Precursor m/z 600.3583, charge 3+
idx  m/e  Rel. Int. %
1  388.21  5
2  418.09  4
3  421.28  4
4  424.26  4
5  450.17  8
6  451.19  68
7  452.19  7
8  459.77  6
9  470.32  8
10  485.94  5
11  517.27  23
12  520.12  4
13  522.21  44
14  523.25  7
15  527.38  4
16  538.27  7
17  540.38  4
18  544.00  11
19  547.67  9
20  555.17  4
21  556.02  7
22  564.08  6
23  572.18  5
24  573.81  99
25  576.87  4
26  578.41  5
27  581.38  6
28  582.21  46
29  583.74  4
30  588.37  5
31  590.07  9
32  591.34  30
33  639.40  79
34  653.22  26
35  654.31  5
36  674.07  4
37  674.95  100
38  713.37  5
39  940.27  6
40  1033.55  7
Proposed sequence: [TMTpro]-ITGASLADIMAK[TMTpro]
Estimated confidence: near certain
PTMs: a TMTpro tag on the N-terminus and a TMTpro tag on K12
Chemical formula: C67[13C]14H141N15[15N]4O23S
Calculated mass: 1798.0520 Da
Bond coverage: 8 of 11
Species: Homo sapiens
Residues whose order the peaks leave open: T2-A4, S5-L6
Interpreted peaks: 418.09 [b1] | 424.26 [b6++] | 451.19 [y1] | 452.19 [y1 isotope] | 459.77 [b7++] | 517.27 [b8++] | 522.21 [y2] | 523.25 [y2 isotope] | 573.81 [b9++] | 576.87 [y8++] | 639.40 [b10++] | 653.22 [y3] | 654.31 [y3 isotope] | 674.95 [b11++] | 1033.55 [b8]

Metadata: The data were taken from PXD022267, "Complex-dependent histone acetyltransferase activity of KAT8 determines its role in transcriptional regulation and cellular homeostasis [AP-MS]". Sample species: Homo sapiens. Experimental condition: strain: THP-1; material: cells, anti-FLAG immunoprecipitate; treatment: anti-FLAG pull-down; mixed bait: parental, FLAG-KANSL2, FLAG-KANSL3, FLAG-KAT8. Proteins were proteolysed with trypsin. The mass spectrometer used was Orbitrap Fusion Lumos, with CID as the fragmentation method. Expect fragment mass errors of up to 0.5 m/z.